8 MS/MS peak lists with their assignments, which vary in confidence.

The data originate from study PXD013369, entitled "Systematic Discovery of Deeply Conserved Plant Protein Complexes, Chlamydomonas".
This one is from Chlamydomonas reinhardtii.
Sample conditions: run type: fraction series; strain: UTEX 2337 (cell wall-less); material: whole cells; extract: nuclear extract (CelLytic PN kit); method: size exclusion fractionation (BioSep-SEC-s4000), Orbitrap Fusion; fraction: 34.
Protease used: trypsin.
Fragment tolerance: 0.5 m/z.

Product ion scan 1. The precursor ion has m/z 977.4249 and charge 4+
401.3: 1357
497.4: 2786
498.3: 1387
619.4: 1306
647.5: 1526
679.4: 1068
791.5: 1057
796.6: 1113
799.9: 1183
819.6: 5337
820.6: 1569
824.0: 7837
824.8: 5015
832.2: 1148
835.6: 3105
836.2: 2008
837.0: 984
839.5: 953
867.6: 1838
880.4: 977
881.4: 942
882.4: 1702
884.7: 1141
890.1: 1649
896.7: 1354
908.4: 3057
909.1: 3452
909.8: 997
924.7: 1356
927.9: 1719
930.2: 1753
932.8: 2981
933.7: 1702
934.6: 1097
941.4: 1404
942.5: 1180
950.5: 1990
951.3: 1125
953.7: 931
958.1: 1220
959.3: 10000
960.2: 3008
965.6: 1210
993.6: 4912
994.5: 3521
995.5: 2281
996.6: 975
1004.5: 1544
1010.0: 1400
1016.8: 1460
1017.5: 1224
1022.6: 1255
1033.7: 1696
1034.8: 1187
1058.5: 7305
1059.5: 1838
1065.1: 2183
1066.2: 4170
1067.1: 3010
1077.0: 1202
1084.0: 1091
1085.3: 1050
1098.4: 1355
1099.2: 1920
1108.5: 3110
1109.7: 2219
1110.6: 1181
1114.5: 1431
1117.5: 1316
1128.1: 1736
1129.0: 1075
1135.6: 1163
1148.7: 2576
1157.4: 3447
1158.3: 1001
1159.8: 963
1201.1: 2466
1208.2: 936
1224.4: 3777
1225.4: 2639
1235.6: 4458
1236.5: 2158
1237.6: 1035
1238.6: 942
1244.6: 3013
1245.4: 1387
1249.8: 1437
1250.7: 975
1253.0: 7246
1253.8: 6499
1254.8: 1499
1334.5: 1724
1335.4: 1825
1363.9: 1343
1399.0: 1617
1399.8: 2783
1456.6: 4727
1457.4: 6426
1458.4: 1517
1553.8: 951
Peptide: RGEYIPPSYNLDWAAN[Deamidated]LAHM[Oxidation]MGYEDPGC[Carbamidomethyl]LEMMR selected as M+2
Est. probability: 55%
Other candidates: RGEYIPPSYN[Deamidated]LDWAANLAHM[Oxidation]MGYEDPGC[Carbamidomethyl]LEMMR selected as M+2 - 30%; other - 15%
Taxon: Chlamydomonas reinhardtii; Measured neutral mass: 3905.670 Da (M+2 peak)
Labelled peaks, assuming the first:
679.4: y5
839.5: y6
993.6: y8
497.4: y8^2+
1108.5: y9
619.4: b5
832.2: b14^2+
867.6: b15^2+
1224.4: b21^2+
1253.0: b22^2+
1456.6: b25^2+
882.4: b8-H2O
994.5: y8 M+1
1109.7: y9 M+1

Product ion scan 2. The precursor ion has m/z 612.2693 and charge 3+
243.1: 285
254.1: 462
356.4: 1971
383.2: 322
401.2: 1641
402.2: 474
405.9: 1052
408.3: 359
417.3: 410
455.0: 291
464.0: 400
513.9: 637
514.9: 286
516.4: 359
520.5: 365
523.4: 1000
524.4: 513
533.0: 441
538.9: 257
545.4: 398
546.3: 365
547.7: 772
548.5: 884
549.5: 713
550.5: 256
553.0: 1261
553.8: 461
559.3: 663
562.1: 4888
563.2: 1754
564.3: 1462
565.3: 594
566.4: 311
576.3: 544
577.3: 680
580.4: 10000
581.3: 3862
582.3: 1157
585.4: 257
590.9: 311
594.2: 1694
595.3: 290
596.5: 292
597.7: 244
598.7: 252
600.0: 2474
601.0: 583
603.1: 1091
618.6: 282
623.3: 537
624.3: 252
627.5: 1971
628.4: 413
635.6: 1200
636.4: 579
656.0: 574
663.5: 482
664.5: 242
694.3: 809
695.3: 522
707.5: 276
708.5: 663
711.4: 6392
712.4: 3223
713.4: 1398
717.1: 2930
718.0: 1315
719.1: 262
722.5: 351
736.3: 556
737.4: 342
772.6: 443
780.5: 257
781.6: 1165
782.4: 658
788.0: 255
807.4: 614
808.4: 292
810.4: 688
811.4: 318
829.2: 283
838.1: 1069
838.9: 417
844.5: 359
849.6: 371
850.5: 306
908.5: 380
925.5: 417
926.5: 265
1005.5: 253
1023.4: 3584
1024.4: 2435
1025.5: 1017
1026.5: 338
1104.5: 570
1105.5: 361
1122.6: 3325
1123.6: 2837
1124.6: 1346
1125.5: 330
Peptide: GTLEYGDATDVMGDFNK selected as M+2
Est. probability: 99%
Other candidates: none
Elemental formula: C78H117N19O30S; Intensity explained: 62%; Bonds covered: 12 of 16; Measured neutral mass: 1833.786 Da (M+2 peak); Order taken from the database: G1-T2, G6-D7, F15-K17
Labelled peaks:
408.3: y3
523.4: y4
580.4: y5
711.4: y6
356.4: y6^2+
810.4: y7
405.9: y7^2+
925.5: y8
635.6: y12^2+
717.1: y13^2+
781.6: y14^2+
838.1: y15^2+
401.2: b4
736.3: b7
807.4: b8
908.5: b9
1023.4: b10
1122.6: b11
562.1: b11^2+
627.5: b12^2+
694.3: y6-NH3
383.2: b4-H2O
1005.5: b10-H2O
553.0: b11-H2O^2+
402.2: b4 M+1
581.3: y5 M+1
712.4: y6 M+1
737.4: b7 M+1
808.4: b8 M+1
811.4: y7 M+1
926.5: y8 M+1
1024.4: b10 M+1
1123.6: b11 M+1

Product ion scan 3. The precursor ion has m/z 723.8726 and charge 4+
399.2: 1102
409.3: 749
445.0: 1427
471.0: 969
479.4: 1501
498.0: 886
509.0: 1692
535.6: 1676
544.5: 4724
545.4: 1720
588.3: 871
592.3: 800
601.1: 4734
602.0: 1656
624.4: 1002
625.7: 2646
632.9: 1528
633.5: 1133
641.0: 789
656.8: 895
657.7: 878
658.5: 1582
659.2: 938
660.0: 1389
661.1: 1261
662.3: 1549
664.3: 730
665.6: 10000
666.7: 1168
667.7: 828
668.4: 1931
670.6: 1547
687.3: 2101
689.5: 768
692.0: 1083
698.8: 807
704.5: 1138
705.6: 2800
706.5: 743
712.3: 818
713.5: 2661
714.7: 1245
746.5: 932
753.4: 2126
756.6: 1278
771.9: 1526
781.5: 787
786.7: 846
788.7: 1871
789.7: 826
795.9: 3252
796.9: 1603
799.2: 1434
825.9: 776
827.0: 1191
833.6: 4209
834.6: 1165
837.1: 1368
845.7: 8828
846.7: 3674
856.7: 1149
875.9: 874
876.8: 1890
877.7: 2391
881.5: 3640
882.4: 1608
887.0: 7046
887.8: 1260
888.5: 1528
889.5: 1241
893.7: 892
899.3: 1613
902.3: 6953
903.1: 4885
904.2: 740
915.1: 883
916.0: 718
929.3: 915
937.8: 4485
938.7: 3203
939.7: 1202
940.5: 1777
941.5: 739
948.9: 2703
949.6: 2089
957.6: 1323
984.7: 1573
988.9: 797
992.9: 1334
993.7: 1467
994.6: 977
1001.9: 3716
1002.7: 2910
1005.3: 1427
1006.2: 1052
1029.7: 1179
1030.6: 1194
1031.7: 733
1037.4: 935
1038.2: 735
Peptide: KM[Oxidation]TQAQLAQAINEKPQVIQEYEQGK selected as M+3
Est. probability: 75%
Other candidates: KM[Oxidation]TQAQLAQAIN[Deamidated]EKPQVIQEYEQGK selected as M+2 - 15%; KM[Oxidation]TQAQLAQAINEKPQ[Deamidated]VIQEYEQGK selected as M+2 - 5%
Taxon: Chlamydomonas reinhardtii; Measured neutral mass: 2891.461 Da (M+3 peak)
Labelled peaks, assuming the first:
624.4: y5
753.4: y6
881.5: y7
845.7: y14^2+
902.3: y15^2+
937.8: y16^2+
1001.9: y17^2+
795.9: y21^3+
409.3: b7^2+
888.5: b8
544.5: b10^2+
601.1: b11^2+
786.7: b14^2+
1005.3: b18^2+
825.9: b15-H2O^2+
882.4: y7 M+1

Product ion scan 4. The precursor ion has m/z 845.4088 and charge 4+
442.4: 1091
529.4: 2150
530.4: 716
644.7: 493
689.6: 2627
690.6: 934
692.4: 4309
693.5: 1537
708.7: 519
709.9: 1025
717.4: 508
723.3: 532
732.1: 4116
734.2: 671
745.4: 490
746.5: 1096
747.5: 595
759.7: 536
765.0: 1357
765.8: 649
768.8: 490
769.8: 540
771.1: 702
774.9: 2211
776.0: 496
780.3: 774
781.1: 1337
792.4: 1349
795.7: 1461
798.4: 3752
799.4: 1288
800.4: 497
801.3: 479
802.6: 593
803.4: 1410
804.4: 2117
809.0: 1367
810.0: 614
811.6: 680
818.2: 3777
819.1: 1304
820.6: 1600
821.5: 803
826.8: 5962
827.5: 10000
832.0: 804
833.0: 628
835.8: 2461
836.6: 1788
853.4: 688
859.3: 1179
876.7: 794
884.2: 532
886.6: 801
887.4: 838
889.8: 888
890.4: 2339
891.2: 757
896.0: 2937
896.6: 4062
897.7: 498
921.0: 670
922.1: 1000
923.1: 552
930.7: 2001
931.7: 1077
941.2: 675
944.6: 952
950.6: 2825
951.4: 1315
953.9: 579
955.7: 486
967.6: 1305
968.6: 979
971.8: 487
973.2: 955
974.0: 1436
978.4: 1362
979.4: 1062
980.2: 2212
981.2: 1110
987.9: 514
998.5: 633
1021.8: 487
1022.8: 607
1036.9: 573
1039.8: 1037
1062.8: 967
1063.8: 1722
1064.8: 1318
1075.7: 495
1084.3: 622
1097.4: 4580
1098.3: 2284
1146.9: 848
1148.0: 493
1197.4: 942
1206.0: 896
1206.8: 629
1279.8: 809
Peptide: EMEEVNKQTSELVFDHLHATAFQYSPLGR selected as M+2
Est. probability: 98%
Other candidates: none
Elemental formula: C149H226N40O48S; Intensity explained: 19%; Bonds covered: 10 of 28; Taxon: Chlamydomonas reinhardtii; Measured neutral mass: 3377.606 Da (M+2 peak); Order taken from the database: E1-M2, E3-N6, K7-L12, F14-H18, A19-A21, P26-R29
Labelled peaks:
442.4: y4
529.4: y5
692.4: y6
820.6: y7
967.6: y8
930.7: y16^2+
980.2: y17^2+
1039.8: y27^3+
732.1: b6
709.9: b12^2+
1084.3: b18^2+
1206.0: b21^2+
530.4: y5 M+1
693.5: y6 M+1
821.5: y7 M+1
968.6: y8 M+1

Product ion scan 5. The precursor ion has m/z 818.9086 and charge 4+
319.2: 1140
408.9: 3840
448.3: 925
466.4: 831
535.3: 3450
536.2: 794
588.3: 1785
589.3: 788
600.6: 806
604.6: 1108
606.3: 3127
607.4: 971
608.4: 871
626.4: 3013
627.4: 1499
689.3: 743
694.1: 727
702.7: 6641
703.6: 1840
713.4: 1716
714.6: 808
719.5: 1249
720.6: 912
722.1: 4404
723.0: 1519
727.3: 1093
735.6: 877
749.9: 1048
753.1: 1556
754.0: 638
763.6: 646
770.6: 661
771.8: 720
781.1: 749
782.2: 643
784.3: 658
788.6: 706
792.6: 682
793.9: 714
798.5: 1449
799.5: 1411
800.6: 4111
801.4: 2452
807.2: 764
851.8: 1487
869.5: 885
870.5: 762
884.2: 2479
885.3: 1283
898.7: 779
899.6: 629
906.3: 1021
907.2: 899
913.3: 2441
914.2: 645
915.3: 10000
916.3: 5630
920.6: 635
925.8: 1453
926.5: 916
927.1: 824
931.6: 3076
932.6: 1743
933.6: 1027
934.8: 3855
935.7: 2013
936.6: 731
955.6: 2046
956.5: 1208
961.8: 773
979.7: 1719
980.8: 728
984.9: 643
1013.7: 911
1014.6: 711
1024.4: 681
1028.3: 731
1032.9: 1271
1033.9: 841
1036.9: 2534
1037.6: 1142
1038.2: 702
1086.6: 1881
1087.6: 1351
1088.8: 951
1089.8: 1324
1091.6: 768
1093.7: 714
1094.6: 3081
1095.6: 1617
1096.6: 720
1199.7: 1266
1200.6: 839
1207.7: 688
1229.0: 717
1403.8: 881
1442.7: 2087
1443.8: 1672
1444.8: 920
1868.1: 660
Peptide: GLLGDAVSGGGAMLNEPNLTPVLYDPLASEGSR selected as M+2
Est. probability: 65%
Other candidates: GLLGDAVSGGGAMLNEPN[Deamidated]LTPVLYDPLASEGSR selected as M+1 - 25%; GLLGDAVSGGGAMLN[Deamidated]EPNLTPVLYDPLASEGSR selected as M+1 - 10%
Taxon: Chlamydomonas reinhardtii; Measured neutral mass: 3271.605 Da (M+2 peak)
Labelled peaks, assuming the first:
319.2: y3
448.3: y4
535.3: y5
606.3: y6
719.5: y7
408.9: y8^2+
931.6: y9
466.4: y9^2+
1094.6: y10
1207.7: y11
604.6: y11^2+
1403.8: y13
702.7: y13^2+
753.1: y14^2+
915.3: y17^2+
979.7: y18^2+
1036.9: y19^2+
626.4: b7
713.4: b8
955.6: b12
1086.6: b13
1199.7: b14
1442.7: b16
722.1: b16^2+
884.2: b19^2+
1868.1: b20
934.8: b20^2+
588.3: y6-H2O
798.5: y8-H2O
536.2: y5 M+1
607.4: y6 M+1
627.4: b7 M+1
714.6: b8 M+1
932.6: y9 M+1
956.5: b12 M+1
1087.6: b13 M+1
1095.6: y10 M+1
1200.6: b14 M+1
1443.8: b16 M+1

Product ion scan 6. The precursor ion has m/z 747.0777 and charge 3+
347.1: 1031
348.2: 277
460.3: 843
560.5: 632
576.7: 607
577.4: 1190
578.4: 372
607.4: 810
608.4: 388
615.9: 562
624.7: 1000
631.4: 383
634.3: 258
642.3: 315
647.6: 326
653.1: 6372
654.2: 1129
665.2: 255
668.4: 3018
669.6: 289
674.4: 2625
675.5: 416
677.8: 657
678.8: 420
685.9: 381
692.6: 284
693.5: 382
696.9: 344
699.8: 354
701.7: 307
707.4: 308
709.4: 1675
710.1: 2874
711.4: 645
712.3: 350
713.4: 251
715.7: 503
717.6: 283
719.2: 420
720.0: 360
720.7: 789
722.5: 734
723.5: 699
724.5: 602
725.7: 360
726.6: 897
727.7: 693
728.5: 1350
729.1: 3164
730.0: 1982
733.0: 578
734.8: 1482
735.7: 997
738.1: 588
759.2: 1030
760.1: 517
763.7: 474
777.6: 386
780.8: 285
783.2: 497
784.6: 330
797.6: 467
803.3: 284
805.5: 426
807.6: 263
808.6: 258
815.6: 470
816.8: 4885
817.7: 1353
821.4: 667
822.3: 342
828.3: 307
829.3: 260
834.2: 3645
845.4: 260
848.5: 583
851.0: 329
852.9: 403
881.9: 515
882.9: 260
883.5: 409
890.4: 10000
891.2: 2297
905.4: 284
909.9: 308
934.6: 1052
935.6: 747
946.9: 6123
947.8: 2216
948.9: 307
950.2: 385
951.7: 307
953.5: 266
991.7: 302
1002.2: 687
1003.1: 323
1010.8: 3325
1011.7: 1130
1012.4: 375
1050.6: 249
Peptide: AFQLFDVLGQGAIDFVTLKR selected as M+1
Est. probability: 99%
Other candidates: none
Elemental formula: C105H164N26O28; Intensity explained: 43%; Bonds covered: 7 of 19; Taxon: Chlamydomonas reinhardtii; Measured neutral mass: 2238.211 Da (M+1 peak); Order taken from the database: A1-F2, G9-R20
Labelled peaks:
653.1: y12^2+
709.4: y13^2+
759.2: y14^2+
816.8: y15^2+
890.4: y16^2+
946.9: y17^2+
1010.8: y18^2+
674.4: y18^3+
347.1: b3
460.3: b4
607.4: b5
821.4: b7
934.6: b8
624.7: y11^2+ or b12^2+
608.4: b5 M+1
822.3: b7 M+1
935.6: b8 M+1

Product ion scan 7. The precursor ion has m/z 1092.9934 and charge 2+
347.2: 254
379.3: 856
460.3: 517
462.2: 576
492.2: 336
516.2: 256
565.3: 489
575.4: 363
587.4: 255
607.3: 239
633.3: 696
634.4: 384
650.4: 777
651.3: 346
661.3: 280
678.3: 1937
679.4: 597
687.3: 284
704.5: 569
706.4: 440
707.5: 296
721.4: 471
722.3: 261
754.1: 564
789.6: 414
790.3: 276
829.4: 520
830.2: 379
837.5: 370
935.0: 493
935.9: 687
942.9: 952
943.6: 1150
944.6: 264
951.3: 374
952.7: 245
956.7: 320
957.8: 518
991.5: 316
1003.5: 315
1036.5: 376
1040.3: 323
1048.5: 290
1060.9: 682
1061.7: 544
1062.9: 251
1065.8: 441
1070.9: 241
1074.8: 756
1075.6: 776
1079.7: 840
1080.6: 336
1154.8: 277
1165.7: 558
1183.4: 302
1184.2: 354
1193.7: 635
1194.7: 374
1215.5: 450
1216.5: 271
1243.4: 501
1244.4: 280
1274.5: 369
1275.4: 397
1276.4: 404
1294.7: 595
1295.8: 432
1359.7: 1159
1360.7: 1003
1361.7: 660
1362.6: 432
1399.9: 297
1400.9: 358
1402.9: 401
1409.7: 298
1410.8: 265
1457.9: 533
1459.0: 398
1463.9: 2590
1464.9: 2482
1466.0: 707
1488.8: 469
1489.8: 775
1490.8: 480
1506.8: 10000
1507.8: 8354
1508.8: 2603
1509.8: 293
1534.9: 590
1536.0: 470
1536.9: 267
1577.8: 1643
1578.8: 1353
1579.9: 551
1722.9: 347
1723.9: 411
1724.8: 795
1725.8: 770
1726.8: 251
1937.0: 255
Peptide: IWC[Carbamidomethyl]FAPDTNGANMMIDVTK selected as M+1
Est. probability: 99%
Other candidates: none
Elemental formula: C95H146N24O29S3; Intensity explained: 50%; Bonds covered: 14 of 18; Taxon: Chlamydomonas reinhardtii; Measured neutral mass: 2183.972 Da (M+1 peak); Order taken from the database: I1-W2, G10-N12, T18-K19
Labelled peaks:
347.2: y3
462.2: y4
575.4: y5
706.4: y6
837.5: y7
1079.7: y10
1193.7: y11
1294.7: y12
1409.7: y13
1506.8: y14
1577.8: y15
1724.8: y16
942.9: y17^2+
460.3: b3
607.3: b4
678.3: b5
991.5: b8
1722.9: b15
1937.0: b17
1488.8: y14-H2O
1489.8: y14-NH3
1215.5: b11-H2O
650.4: a5
679.4: b5 M+1
1080.6: y10 M+1
1194.7: y11 M+1
1295.8: y12 M+1
1410.8: y13 M+1
1490.8: y14-NH3 M+1
1507.8: y14 M+1
1578.8: y15 M+1
1723.9: b15 M+1
1725.8: y16 M+1

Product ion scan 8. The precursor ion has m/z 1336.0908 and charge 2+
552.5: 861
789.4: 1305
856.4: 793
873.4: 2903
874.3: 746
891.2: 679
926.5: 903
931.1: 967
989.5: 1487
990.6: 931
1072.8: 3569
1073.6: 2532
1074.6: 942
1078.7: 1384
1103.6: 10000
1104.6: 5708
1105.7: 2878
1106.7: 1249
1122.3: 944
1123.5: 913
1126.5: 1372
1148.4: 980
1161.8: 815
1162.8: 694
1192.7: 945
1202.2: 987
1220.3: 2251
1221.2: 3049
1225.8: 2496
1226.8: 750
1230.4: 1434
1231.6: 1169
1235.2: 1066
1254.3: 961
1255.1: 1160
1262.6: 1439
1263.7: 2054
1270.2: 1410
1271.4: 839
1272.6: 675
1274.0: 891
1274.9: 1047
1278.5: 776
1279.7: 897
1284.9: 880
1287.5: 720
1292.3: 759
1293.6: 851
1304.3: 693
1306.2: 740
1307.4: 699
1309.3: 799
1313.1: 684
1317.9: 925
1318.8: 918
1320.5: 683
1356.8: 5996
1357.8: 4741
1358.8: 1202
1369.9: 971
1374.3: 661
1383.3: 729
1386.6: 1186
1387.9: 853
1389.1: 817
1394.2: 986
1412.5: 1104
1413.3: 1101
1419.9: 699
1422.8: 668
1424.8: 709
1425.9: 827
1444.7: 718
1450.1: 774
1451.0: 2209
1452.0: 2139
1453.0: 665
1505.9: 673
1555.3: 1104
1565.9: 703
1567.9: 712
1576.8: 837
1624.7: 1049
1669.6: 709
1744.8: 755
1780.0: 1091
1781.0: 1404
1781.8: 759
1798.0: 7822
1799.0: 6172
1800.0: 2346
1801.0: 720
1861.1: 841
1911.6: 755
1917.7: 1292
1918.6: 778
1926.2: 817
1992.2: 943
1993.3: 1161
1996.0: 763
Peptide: SGGGQENQDPFETMHEHLTAQTQK selected as M+1
Est. probability: 80%
Other candidates: other - 20%
Measured neutral mass: 2670.167 Da (M+1 peak)
Labelled peaks:
789.4: y7
926.5: y8
1192.7: y10
1424.8: y12
1798.0: y15
1235.2: y21^2+
1263.7: y22^2+
1292.3: y23^2+
873.4: b9
1744.8: b16
856.4: b9-NH3
874.3: b9 M+1
1799.0: y15 M+1